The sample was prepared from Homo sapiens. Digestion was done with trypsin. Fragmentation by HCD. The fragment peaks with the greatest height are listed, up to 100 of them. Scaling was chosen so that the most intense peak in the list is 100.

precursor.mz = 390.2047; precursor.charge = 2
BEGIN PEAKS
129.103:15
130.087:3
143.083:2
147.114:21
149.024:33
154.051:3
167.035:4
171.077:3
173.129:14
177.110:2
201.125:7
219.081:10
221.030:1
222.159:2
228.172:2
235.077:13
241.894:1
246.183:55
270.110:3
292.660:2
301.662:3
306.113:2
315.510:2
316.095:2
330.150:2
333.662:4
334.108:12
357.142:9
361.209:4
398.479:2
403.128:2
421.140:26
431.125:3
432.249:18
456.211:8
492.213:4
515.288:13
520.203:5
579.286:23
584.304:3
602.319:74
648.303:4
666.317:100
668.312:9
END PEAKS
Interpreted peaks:
y1 +K 147.114
y2 +V 246.183
y3 +D 361.209
y4 +A 432.249
y5 +M[Oxidation] 579.286
y6 +S 666.317
y6^2 333.662
b2 +IS 201.125
y1-H2O 129.103
y1-NH3 130.087
y2-H2O 228.172
y5-CH4SO 515.288
y6-CH4SO 602.319
y6-H2O 648.303
y6-CH4SO^2 301.662
b3-H2O 330.150
a2 173.129
int. M[Oxidation]A 219.081
int. SM[Oxidation] 235.077
int. SM[Oxidation]A 306.113
int. M[Oxidation]AD 334.108
int. SM[Oxidation]AD 421.140
Candidate: ISM[Oxidation]ADVK
Confidence: 99%
Runners-up: n/a
Mods: oxidation on M3; Elemental formula: C32H58N8O12S; Precursor error: +6.9 ppm; Matched intensity: 81%; Backbone bonds with an ion: 6 of 6; Protein match: Scaffold protein ILK (ILK, Q13418); Protein positions: 335-341; Species: Homo sapiens; Neutral mass: 778.395 Da